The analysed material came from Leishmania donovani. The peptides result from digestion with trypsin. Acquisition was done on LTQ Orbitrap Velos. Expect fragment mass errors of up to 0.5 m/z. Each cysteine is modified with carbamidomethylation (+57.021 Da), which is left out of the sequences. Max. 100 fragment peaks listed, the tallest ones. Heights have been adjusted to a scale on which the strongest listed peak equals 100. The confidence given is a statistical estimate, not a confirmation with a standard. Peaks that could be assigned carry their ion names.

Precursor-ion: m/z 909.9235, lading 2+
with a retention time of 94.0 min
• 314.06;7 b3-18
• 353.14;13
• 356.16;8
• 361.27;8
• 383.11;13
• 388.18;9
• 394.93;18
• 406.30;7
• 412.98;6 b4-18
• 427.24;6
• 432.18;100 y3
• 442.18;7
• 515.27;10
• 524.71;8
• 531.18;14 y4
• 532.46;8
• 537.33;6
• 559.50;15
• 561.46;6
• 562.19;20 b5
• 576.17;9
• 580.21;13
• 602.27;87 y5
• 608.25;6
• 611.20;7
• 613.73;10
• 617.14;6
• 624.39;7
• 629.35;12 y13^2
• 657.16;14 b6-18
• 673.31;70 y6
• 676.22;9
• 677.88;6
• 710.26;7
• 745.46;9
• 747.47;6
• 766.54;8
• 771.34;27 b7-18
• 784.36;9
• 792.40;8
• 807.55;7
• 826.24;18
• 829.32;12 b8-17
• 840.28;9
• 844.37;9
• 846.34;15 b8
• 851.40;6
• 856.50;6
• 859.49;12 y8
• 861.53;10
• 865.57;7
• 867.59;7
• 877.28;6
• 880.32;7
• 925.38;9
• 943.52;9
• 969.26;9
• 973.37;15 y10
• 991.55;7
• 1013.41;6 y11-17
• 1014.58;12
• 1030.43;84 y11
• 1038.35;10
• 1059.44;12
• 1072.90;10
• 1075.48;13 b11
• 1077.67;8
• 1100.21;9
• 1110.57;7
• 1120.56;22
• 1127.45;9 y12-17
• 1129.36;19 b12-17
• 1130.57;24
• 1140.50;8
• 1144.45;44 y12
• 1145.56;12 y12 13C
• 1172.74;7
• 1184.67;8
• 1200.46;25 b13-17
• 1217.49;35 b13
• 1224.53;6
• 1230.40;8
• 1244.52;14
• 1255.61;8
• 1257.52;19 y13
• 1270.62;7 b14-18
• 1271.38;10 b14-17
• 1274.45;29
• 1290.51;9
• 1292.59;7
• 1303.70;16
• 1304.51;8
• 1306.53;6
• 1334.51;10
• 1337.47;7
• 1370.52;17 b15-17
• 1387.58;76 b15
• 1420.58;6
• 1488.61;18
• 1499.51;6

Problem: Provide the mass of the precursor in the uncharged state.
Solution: 1817.832 Da [(m/z − 1.00728) × 2].

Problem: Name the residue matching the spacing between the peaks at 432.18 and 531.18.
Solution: The step is 99.00; valine (V) has residue mass 99.07 and matches it.

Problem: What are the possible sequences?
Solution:
1. DDTVMLNGGGDAAAVQER: 99%

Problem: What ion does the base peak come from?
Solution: m/z 432.18: y3, the last 3 residues (QER), charge 1+.

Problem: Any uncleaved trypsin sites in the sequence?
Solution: Missed cleavages: none.

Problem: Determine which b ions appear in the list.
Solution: b5, b8, b11, b13 and b15.

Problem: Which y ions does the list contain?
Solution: y3, y4, y5, y6, y8, y10, y11, y12 and y13.